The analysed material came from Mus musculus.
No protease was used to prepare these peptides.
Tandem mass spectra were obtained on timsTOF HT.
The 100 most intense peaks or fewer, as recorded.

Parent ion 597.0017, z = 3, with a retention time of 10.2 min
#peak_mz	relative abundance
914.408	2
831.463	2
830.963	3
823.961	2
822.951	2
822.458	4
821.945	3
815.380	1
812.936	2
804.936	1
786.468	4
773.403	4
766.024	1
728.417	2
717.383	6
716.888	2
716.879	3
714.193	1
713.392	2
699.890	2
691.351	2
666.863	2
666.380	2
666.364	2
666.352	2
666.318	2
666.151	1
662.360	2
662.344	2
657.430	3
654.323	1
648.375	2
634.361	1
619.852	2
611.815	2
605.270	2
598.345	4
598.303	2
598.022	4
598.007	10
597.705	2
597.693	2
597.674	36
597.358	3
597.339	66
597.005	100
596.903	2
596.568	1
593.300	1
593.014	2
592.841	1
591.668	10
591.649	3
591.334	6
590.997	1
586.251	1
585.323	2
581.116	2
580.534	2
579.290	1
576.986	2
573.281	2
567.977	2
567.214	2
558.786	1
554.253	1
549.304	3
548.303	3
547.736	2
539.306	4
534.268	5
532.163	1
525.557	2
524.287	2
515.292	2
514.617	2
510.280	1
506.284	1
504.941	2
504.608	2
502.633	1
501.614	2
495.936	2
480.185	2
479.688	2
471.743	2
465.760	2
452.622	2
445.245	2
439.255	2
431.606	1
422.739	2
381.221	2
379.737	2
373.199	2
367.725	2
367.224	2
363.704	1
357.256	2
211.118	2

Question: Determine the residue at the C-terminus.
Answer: K (lysine).

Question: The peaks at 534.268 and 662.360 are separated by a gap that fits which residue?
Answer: A residue mass of 128.095, that of lysine (K), matches the observed gap of 128.092.

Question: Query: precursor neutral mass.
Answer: 1787.983 Da, i.e. (m/z − 1.00728) × 3.

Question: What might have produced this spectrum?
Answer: RVYDKVQNEAKTPLK
Match confidence: 99%

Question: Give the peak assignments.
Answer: 357.256 y3; 657.430 y6; 786.468 y7; 534.268 b4; 662.360 b5; 381.221 b6^2; 445.245 b7^2; 666.352 b11^2; 716.879 b12^2; 821.945 b14^2; 506.284 y9-NH3^2; 619.852 y11-NH3^2; 593.300 b10-H2O^2; 812.936 b14-H2O^2; 634.361 a5; 590.997 parent-H2O^3; 591.334 parent-NH3^3; 597.005 parent^3; 591.668 parent-NH3^3+i; 597.339 parent^3+i; 597.674 parent^3+2i; 598.007 parent^3+3i